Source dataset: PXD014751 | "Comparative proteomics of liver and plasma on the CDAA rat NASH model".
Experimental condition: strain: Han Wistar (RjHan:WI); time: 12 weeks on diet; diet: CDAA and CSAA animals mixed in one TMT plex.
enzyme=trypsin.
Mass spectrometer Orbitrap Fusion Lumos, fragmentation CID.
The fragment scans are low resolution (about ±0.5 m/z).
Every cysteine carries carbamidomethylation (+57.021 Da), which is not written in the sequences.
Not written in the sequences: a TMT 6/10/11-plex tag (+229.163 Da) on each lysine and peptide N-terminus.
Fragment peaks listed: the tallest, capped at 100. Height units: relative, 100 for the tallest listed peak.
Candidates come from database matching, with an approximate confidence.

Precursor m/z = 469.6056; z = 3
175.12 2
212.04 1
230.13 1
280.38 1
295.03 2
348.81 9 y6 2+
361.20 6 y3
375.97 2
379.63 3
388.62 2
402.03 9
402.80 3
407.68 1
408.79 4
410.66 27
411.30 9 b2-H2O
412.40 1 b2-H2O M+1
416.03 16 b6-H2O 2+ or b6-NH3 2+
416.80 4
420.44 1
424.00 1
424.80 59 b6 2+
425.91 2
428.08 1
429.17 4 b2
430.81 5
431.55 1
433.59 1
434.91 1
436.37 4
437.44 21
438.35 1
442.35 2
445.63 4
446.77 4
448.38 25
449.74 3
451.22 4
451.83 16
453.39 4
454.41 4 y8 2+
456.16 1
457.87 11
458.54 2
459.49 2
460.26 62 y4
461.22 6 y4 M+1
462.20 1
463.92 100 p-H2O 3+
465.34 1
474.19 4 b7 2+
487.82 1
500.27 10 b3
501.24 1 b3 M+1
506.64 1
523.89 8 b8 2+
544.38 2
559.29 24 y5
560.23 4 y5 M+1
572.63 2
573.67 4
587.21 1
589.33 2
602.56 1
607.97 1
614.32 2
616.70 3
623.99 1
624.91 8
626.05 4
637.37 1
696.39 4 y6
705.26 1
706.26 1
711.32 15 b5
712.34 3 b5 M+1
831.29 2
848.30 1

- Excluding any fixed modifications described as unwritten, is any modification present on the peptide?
  Modifications to report: none.

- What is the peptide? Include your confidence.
  AQAPNHVVVSR (prob. 0.99)

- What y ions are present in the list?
  y3, y4, y5, y6 and y8.